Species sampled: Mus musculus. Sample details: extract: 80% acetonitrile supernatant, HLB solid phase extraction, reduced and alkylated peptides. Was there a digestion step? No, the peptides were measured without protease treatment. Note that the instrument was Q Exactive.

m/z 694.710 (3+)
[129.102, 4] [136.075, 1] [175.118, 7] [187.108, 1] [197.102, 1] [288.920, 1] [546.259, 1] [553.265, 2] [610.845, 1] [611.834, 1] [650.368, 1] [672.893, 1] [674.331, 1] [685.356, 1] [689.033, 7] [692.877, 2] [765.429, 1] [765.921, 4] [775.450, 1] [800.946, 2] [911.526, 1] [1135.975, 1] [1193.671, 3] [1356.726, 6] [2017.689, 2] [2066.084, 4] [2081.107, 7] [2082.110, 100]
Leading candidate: GRMHAPGKGLSQSALPYRR, tentative, 60%
What each peak is: 136.075: immonium Y, 175.118: y1, 197.102: b2-NH3, 553.265: b5, 689.033: prec-NH3^3+, 765.429: y14^2+, 775.450: y6, 800.946: y15^2+, 2082.110: prec